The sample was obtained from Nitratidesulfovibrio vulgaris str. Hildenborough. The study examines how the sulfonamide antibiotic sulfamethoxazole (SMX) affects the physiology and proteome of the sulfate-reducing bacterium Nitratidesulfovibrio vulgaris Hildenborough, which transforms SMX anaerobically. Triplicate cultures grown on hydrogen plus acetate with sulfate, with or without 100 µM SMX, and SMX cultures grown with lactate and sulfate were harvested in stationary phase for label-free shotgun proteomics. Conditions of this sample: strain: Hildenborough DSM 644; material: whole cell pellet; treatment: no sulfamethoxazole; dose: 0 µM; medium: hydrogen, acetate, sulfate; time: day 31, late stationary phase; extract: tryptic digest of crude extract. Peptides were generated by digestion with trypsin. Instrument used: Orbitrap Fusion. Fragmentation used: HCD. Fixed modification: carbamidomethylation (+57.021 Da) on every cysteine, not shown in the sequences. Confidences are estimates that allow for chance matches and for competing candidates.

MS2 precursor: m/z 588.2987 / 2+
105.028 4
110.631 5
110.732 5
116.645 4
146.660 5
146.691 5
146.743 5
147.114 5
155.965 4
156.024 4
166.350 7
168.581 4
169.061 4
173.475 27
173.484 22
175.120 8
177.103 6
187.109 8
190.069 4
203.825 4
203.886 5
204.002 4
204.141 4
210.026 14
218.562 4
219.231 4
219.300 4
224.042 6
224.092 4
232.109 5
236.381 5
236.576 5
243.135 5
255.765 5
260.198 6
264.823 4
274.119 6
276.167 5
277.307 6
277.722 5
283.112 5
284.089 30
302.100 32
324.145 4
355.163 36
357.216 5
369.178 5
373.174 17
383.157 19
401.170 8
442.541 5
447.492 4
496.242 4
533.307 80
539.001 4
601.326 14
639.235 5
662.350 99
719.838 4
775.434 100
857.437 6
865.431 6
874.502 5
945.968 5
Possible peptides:
  EGDVLEGTVTR: 99%
PTMs: none | Formula: C48H82N14O20 | Error: -0.1 ppm | Matched intensity: 55% | Backbone bonds with an ion: 6 of 10 | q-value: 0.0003 | Measured neutral mass: 1174.583 Da
Fragment annotation:
105.028 4 none
110.631 5 none
110.732 5 none
116.645 4 none
146.660 5 none
146.691 5 none
146.743 5 none
147.114 5 none
155.965 4 none
156.024 4 none
166.350 7 none
168.581 4 none
169.061 4 b2-H2O
173.475 27 none
173.484 22 none
175.120 8 y1
177.103 6 none
187.109 8 none
190.069 4 none
203.825 4 none
203.886 5 none
204.002 4 none
204.141 4 none
210.026 14 none
218.562 4 none
219.231 4 none
219.300 4 none
224.042 6 none
224.092 4 none
232.109 5 none
236.381 5 none
236.576 5 none
243.135 5 internal-LE
255.765 5 none
260.198 6 none
264.823 4 none
274.119 6 none
276.167 5 y2
277.307 6 none
277.722 5 none
283.112 5 none
284.089 30 b3-H2O
302.100 32 b3
324.145 4 none
355.163 36 none
357.216 5 none
369.178 5 none
373.174 17 a4
383.157 19 b4-H2O
401.170 8 b4
442.541 5 none
447.492 4 none
496.242 4 b5-H2O
533.307 80 y5
539.001 4 none
601.326 14 none
639.235 5 none
662.350 99 y6
719.838 4 none
775.434 100 y7
857.437 6 none
865.431 6 none
874.502 5 y8
945.968 5 none